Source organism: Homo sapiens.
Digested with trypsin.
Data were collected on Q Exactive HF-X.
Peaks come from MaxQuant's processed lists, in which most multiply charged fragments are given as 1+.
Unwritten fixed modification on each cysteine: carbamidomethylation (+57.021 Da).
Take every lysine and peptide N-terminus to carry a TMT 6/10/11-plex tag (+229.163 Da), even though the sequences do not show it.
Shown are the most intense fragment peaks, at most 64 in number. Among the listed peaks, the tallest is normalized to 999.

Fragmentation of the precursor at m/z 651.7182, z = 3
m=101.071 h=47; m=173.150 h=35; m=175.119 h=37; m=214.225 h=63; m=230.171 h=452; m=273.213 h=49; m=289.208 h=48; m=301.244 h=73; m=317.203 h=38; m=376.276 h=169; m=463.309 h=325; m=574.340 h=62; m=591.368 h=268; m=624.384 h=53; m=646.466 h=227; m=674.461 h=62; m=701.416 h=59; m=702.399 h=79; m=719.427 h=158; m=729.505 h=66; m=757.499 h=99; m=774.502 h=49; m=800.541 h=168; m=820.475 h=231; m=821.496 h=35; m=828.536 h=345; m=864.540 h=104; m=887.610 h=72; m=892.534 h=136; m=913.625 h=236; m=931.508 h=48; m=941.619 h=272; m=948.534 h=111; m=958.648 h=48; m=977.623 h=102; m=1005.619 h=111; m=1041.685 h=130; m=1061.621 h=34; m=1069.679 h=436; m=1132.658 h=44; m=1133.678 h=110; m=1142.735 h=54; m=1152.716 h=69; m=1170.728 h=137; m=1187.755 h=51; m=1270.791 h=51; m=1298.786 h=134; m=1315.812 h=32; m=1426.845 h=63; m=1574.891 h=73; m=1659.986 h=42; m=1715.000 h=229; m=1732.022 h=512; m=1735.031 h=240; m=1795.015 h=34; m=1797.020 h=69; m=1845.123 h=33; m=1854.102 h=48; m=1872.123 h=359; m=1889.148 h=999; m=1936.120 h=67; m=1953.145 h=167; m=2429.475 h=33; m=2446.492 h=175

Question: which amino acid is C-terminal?
Lysine, written K.

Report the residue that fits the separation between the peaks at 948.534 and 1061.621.
The gap amounts to 113.087; the matching residue is leucine or isoleucine (L/I) at residue mass 113.084.

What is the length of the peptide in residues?
It has 11 residues.

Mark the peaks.
376.276 (y1 +K), 463.309 (y2 +S), 591.368 (y3 +Q), 719.427 (y4 +Q), 820.475 (y5 +T), 948.534 (y6 +Q), 1061.621 (y7 +I), 1132.658 (y8 +A), 317.203 (b1 +S), 674.461 (b2 +K), 821.496 (b3 +M[+15.9949]), 892.534 (b4 +A), 1005.619 (b5 +I), 1133.678 (b6 +Q), 574.340 (y3-NH3), 701.416 (y4-H2O), 702.399 (y4-NH3), 931.508 (y6-NH3), 757.499 (b3-CH4SO), 828.536 (b4-CH4SO), 941.619 (b5-CH4SO), 1069.679 (b6-CH4SO), 1170.728 (b7-CH4SO), 1298.786 (b8-CH4SO), 1426.845 (b9-CH4SO), 289.208 (a1), 646.466 (a2), 864.540 (a4), 977.623 (a5), 1953.145 (precursor), 101.071 (imm. Q), 230.171 (intact tag)

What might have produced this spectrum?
{"SKM[+15.9949]AIQTQQSK": 0.99}

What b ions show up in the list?
b1, b2, b3, b4, b5 and b6.

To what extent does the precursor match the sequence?
Theoretical m/z 651.7184; mass error -0.3 ppm.

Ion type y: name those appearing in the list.
y1, y2, y3, y4, y5, y6, y7 and y8.